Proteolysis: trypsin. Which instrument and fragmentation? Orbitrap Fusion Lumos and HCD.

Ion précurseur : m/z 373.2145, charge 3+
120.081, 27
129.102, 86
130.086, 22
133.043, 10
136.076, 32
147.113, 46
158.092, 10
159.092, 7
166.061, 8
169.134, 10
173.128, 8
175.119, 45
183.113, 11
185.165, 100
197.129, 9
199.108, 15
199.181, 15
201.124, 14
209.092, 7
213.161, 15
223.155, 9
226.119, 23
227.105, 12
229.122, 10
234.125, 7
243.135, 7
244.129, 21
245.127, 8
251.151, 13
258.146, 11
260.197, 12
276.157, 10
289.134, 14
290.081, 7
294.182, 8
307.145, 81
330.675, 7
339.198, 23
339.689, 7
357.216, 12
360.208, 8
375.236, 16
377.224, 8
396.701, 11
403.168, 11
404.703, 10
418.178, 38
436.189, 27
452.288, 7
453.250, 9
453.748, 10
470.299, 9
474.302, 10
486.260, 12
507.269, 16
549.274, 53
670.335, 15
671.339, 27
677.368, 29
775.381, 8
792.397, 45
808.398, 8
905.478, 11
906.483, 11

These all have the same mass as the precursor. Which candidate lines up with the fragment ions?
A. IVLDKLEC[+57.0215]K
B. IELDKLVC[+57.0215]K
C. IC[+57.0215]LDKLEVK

The answer is A. b and y ions matched in the spectrum: 11 for A, 4 for B and 2 for C.

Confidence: 99%
Labelled peaks: 129.102: y(1)-H2O | 130.086: y(1)-NH3 | 133.043: Imm-C(cam) | 147.113: y(1) | 185.165: a(2) | 213.161: b(2) | 243.135: LE internal | 244.129: DK internal | 289.134: y(2)-H2O | 290.081: EC[+57.0215] internal | 307.145: y(2) | 330.675: y(5)-NH3^2+ | 357.216: LDK internal | 396.701: y(6)^2+ | 403.168: LEC[+57.0215] internal | 418.178: y(3)-H2O | 436.189: y(3) | 453.250: y(7)^2+ | 453.748: y(7)^2+ 13C | 470.299: LDKL internal | 486.260: b(8)^2+ | 549.274: y(4) | 677.368: y(5) | 792.397: y(6) | 905.478: y(7) | 906.483: y(7) 13C